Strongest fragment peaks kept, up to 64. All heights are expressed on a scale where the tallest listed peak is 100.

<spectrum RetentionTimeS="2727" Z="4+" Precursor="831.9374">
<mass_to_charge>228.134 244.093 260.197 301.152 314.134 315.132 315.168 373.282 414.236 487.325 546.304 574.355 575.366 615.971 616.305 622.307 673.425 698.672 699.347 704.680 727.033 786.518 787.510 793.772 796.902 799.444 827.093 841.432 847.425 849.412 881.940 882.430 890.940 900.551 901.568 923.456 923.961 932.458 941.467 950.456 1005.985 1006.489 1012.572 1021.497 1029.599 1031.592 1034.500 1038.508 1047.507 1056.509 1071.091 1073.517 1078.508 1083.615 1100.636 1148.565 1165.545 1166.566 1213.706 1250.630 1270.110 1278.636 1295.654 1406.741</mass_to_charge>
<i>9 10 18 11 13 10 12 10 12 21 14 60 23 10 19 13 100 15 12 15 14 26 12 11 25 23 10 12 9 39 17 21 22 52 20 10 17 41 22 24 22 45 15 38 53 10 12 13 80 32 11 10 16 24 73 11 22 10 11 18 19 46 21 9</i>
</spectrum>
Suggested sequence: FRLETSDTAGSLKADSTTETIAENIVSNILK
Confidence: near certain
Other possibilities: -
Modifications: none; Explained intensity: 76%; Observed mass: 3323.720 Da
Annotated peaks:
228.134: internal NI
244.093: internal EN
260.197: y2
301.152: internal VSN
315.132: internal AEN
315.168: internal KAD
373.282: y3
414.236: internal NIVS
487.325: y4
546.304: b4
574.355: y5
673.425: y6
704.680: b20^3
786.518: y7
796.902: b15^2
849.412: b7
881.940: b17-18^2
882.430: b17-17^2
890.940: b17^2
900.551: y8
932.458: b8-18
941.467: b18^2
950.456: b8
1005.985: b19^2
1006.489: b19^2 13C
1012.572: y9-17
1021.497: b9
1029.599: y9
1047.507: b20-18^2
1056.509: b20^2
1078.508: b10
1083.615: y10-17
1100.636: y10
1148.565: b22^2
1165.545: b11
1213.706: y11
1270.110: b24^2
1278.636: b12
1406.741: b13

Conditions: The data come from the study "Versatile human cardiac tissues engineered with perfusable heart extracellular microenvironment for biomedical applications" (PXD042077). The sample was taken from Sus scrofa domesticus. Experimental condition: material: decellularized heart extracellular matrix hydrogel. Protein cleavage by trypsin. MS instrument: Q Exactive HF | fragmentation: HCD.